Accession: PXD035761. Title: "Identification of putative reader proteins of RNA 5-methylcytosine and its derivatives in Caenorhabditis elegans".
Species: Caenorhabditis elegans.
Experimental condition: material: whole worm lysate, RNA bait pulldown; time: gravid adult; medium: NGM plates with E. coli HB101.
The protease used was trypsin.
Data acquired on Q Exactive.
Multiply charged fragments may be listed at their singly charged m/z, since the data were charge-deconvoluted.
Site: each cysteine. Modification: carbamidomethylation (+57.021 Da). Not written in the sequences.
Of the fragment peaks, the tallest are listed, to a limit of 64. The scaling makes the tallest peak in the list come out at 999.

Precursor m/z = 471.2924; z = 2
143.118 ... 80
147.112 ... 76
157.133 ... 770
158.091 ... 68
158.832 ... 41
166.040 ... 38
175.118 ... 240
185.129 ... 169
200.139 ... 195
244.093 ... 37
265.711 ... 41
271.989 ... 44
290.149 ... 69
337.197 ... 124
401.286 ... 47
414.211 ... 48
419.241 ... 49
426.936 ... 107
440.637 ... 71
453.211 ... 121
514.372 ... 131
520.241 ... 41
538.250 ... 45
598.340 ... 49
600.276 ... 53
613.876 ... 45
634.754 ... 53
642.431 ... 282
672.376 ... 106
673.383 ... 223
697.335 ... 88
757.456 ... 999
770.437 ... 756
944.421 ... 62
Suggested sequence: ALDQLLIR 99%
Modifications: none
Calculated monoisotopic mass: 940.5706 Da
Precursor mass error: -0.3 ppm
Matched intensity: 51%
Bond coverage: 5 of 7
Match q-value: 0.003
Protein: Mediator of RNA polymerase II transcription subunit 1.1 (sop-3, Q9N4G4)
Location: 180-187
Taxon: Caenorhabditis elegans
Peak labels:
- 157.133: a2
- 158.091: y1-NH3
- 175.118: y1
- 185.129: b2
- 244.093: int DQ
- 401.286: y3
- 514.372: y4
- 642.431: y5
- 757.456: y6